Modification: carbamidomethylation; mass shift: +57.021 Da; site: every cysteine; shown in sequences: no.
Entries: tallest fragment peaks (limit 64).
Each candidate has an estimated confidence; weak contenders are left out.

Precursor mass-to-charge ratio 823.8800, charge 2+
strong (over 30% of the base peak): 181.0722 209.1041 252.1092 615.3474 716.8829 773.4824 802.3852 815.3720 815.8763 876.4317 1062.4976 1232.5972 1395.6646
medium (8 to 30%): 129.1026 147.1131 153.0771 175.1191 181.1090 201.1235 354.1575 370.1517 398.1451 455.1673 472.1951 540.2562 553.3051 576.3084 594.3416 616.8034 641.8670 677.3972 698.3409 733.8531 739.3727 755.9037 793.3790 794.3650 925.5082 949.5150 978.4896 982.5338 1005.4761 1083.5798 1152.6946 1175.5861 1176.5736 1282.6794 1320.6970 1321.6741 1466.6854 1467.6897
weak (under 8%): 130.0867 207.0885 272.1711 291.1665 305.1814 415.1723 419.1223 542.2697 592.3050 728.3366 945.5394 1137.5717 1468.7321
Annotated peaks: 175.12 is y1 +R, 576.31 is y5, 739.37 is y6 +Y, 876.43 is y7 +H, 1005.48 is y8 +E, 1062.50 is y9 +G, 1175.59 is y10 +L, 1232.60 is y11 +G, 616.80 is y11²⁺, 1395.66 is y12 +Y, 698.34 is y12²⁺, 1466.69 is y13 +A, 733.85 is y13²⁺, 181.07 is b1 +[Carbamyl]-H, 252.11 is b2 +A, 415.17 is b3 +Y, 472.20 is b4 +G, 153.08 is a1, 815.37 is parent-NH3²⁺, 201.12 is int VT, 815.88 is parent-NH3²⁺ 13C, 1467.69 is y13 13C
Match: [Carbamyl]-HAYGLGEHYNSVTR [0.90]
Modifications: carbamylation on the N-terminus
Formula: C71H103N23O23
Matched intensity: 48%
Bond coverage: 10 of 13
Taxon: Homo sapiens
Neutral mass: 1645.745 Da
Order not fixed by the main ion series: N10-T13

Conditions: The sample was sourced from Homo sapiens. Experimental condition: run type: fraction series; strain: HEK293; material: cells; dose: 250 µg peptide; fraction: 05. Proteins were subjected to digestion with trypsin. Fragmented by HCD.